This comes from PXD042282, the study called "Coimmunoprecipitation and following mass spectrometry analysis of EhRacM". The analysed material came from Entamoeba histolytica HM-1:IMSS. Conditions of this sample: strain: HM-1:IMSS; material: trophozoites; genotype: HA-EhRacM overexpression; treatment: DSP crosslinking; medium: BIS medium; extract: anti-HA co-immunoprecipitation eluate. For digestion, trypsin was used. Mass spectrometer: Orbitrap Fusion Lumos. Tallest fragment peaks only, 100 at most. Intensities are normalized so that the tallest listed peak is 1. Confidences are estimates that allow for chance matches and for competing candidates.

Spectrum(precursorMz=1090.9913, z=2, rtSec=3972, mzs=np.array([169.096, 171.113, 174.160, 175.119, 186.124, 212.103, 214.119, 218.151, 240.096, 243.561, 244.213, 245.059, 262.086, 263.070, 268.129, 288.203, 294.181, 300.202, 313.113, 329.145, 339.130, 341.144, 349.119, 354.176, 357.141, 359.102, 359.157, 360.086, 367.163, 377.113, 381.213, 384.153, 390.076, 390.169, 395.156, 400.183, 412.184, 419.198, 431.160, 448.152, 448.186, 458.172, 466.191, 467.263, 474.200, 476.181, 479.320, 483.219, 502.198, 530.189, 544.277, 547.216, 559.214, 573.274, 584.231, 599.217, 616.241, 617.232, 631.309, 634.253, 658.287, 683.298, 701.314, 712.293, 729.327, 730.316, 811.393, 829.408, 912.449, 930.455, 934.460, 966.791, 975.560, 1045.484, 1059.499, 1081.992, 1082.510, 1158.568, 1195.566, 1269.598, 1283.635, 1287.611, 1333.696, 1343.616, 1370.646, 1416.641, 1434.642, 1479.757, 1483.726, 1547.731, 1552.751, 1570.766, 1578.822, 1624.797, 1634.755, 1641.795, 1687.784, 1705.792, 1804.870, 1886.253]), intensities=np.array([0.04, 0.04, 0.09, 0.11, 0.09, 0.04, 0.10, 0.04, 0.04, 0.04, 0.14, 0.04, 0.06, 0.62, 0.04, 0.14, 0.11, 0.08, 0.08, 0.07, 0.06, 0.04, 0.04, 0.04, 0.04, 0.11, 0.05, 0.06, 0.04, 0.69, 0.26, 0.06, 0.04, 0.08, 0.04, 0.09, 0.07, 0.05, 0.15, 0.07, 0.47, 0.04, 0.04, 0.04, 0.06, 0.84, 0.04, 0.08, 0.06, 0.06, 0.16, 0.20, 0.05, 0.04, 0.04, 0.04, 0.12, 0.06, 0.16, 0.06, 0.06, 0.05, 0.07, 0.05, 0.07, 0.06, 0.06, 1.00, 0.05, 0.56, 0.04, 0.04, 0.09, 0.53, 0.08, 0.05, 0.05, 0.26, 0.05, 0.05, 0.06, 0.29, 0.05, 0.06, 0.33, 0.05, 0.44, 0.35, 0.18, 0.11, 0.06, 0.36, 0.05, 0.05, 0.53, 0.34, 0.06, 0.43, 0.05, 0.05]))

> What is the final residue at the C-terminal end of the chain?
Lysine, written K.

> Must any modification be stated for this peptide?
Yes. To report: oxidation on M1 and oxidation on M8.

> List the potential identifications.
#1 M[Oxidation]DNVASIM[Oxidation]EIDTPTSYSFK [firm]

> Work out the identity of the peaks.
y2 at 294.181, y3 at 381.213, y4 at 544.277, y5 at 631.309, y7 at 829.408, y8 at 930.455, y9 at 1045.484, y10 at 1158.568, y11 at 1287.611, y12 at 1434.642, y13 at 1547.731, y14 at 1634.755, y15 at 1705.792, y16 at 1804.870, b2 at 263.070, b3 at 377.113, b4 at 476.181, b5 at 547.216, b6 at 634.253, y7-H2O at 811.393, y8-H2O at 912.449, y11-H2O at 1269.598, y12-CH4SO at 1370.646, y12-H2O at 1416.641, y13-CH4SO at 1483.726, y14-CH4SO at 1570.766, y15-CH4SO at 1641.795, y15-H2O at 1687.784, b2-H2O at 245.059, b3-CH4SO at 313.113, b3-H2O at 359.102, b3-NH3 at 360.086, b4-CH4SO at 412.184, b4-H2O at 458.172, b5-CH4SO at 483.219, b5-NH3 at 530.189, b6-H2O at 616.241, b7-H2O at 729.327, a3 at 349.119, a4 at 448.186, parent-H2O++ at 1081.992, int(VA) at 171.113, int(NV-CO) at 186.124, int(NV) at 214.119, int(DNV) at 329.145, int(IM[Oxidation]E) at 390.169, int(DNVA) at 400.183, int(ASIM[Oxidation]) at 419.198

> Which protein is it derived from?
Serine/threonine-protein phosphatase (EHI_031240, C4M4K6), residues 268 to 286.

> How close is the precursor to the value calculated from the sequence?
Error in ppm: +1.2 (calculated m/z 1090.9899).

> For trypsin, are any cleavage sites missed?
Missed sites: 0.